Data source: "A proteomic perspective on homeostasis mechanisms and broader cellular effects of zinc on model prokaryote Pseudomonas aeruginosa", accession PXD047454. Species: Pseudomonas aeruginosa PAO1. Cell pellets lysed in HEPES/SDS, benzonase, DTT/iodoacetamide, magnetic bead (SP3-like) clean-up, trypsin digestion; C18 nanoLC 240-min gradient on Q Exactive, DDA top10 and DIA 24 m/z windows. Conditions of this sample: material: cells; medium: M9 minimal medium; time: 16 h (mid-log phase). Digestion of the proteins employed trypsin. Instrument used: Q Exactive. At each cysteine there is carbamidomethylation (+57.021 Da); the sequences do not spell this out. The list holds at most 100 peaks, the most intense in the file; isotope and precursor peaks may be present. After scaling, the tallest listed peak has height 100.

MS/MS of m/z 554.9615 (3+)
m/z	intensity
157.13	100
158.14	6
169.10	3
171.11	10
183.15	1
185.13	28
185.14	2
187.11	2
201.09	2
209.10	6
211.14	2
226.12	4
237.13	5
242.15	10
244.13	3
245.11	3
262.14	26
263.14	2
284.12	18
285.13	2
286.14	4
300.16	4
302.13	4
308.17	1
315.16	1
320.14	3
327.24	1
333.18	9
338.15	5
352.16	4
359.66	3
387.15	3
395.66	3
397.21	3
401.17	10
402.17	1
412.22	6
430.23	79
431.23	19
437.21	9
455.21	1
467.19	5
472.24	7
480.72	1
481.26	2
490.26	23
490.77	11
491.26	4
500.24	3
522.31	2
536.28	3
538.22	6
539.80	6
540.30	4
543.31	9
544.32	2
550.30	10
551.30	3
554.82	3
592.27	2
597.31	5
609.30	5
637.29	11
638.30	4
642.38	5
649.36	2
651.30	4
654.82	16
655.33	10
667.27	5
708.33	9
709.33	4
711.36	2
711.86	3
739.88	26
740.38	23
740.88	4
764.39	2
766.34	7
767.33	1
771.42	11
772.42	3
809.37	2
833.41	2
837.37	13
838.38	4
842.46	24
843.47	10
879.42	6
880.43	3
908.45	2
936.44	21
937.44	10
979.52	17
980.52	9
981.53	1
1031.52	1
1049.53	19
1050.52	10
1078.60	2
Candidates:
  ALGIDDVHAEVLPADK (confidence 99%)
PTMs: none
Theoretical neutral mass: 1661.8625 Da
Error: +0.1 ppm
Observed mass: 1661.863 Da
Fragment assignments:
157.13 a(2)
430.23 y(4)
185.13 b(2)
262.14 y(2)
739.88 y(14)^2
842.46 y(8)
490.26 y(9)^2
740.38 y(14)^2+i
431.23 y(4)+i
284.12 int PAD
979.52 y(9)
654.82 y(12)^2
771.42 y(7)
490.77 y(9)^2+i
242.15 b(3)
171.11 int LG
843.47 y(8)+i
655.33 y(12)^2+i
401.17 int GIDD
980.52 y(9)+i
543.31 y(5)
437.21 int VHAE
333.18 y(3)
158.14 a(2)+i
539.80 y(10)^2
209.10 int HA
412.22 y(4)-H2O
237.13 int VH
642.38 y(6)
338.15 int HAE
467.19 int DDVH
597.31 y(11)^2
491.26 y(9)^2+2i
740.88 y(14)^2+2i
286.14 int GID
352.16 int DVH
540.30 y(10)^2+i
300.16 int AEV
772.42 y(7)+i
320.14 int HAE-H2O
244.13 y(2)-H2O
245.11 y(2)-NH3
397.21 int LPAD
169.10 int PA
263.14 y(2)+i
711.36 y(13)^2
285.13 int PAD+i
1078.60 y(10)
201.09 int AE
544.32 y(5)+i
481.26 y(9)-H2O^2
211.14 int LP
315.16 y(3)-H2O
981.53 y(9)+2i
308.17 int VHA
183.15 int LP-CO
402.17 int GIDD+i